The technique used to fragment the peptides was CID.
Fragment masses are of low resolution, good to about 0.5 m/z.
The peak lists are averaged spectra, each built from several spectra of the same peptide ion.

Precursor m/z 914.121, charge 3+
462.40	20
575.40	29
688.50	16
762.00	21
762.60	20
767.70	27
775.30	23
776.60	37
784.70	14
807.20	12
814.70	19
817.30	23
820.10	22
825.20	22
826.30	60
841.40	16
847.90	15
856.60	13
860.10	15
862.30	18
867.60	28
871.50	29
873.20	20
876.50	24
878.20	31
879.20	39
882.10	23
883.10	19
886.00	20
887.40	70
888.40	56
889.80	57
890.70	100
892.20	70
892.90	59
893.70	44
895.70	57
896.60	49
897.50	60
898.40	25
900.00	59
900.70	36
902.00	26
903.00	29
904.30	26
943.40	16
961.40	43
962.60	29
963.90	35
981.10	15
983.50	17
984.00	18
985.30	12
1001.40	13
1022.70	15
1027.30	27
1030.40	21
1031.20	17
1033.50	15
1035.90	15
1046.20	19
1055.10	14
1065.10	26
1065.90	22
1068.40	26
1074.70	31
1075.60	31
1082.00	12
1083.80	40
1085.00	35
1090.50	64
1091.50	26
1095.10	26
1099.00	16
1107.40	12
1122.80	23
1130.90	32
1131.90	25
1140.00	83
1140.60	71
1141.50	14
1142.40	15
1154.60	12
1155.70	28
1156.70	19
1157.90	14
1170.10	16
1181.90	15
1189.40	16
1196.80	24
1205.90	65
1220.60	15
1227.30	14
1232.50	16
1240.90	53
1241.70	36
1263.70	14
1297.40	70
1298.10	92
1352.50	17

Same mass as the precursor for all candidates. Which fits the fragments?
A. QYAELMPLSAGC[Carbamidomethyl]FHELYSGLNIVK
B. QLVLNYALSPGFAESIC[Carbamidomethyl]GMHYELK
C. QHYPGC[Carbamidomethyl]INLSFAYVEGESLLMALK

Option C: QHYPGC[Carbamidomethyl]INLSFAYVEGESLLMALK. Matched fragment ions of the b and y series: 7 for A, 6 for B and 24 for C.

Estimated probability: 99%
Explained peaks:
mz,ion
890.70,b15++
1140.00,b20++
1205.90,b21++
1090.50,y10+
826.30,b14++
1240.90,b22++
961.40,y9+
1083.80,b19++
776.60,b13++
962.60,y9+ M+1
575.40,y5+
1091.50,y10+ M+1
904.30,y8+
775.30,y7+
886.00,y16++
462.40,y4+
983.50,b17++
1189.40,y11+
943.40,y17++ or y9-H2O+
688.50,y6+